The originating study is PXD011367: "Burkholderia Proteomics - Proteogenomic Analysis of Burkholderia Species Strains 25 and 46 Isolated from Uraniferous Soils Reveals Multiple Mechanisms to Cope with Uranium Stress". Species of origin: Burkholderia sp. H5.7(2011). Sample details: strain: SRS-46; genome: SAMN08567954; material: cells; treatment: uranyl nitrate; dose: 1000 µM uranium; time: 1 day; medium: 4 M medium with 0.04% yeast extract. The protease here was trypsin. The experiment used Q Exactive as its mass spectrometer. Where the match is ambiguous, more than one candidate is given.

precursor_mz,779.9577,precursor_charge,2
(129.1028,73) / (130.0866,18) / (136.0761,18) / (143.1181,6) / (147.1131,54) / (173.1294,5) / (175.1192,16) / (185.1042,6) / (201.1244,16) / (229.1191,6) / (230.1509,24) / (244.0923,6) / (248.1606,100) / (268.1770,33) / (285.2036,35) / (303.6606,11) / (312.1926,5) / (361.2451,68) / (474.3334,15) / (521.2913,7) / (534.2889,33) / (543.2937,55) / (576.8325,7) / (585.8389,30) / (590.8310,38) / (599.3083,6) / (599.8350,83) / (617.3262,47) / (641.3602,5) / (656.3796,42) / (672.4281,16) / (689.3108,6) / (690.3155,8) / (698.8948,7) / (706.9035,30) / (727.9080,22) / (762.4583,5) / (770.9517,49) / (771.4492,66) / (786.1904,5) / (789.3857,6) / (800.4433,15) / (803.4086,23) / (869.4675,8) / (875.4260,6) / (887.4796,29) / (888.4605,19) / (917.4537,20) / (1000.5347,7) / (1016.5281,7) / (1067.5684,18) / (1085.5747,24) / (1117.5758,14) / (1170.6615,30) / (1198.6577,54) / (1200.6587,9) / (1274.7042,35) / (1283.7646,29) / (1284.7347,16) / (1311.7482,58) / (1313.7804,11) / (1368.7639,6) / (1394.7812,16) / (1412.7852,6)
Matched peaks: 129.10 y1-H2O+, 130.09 y1-NH3+, 147.11 y1+, 173.13 int LS-CO, 201.12 int LS, 230.15 y2-H2O+, 248.16 y2+, 268.18 b2-NH3+, 285.20 b2+, 312.19 int PTI, 361.25 y3+, 474.33 y4+, 534.29 b10-H2O++, 543.29 b10++, 590.83 b11-H2O++, 599.84 b11++, 656.38 b12++, 672.43 y6+, 706.90 b13++, 770.95 prec-H2O++, 771.45 prec-NH3++, 800.44 b7+, 869.47 b8-H2O+, 887.48 b8+, 1067.57 b10-H2O+, 1085.57 b10+, 1170.66 a11+, 1198.66 b11+, 1274.70 y12+, 1311.75 b12+, 1394.78 b13-H2O+, 1412.79 b13+
Sequences that fit: {"KRPLSSMSPTILTK": 0.99}
Molecular formula: C68H123N19O20S
Bonds covered: 7 of 13
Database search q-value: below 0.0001
Protein match: Glutathione hydrolase proenzyme (WM16_04820, A0A108CTG5)
Position in protein: 449-462
Observed mass: 1557.901 Da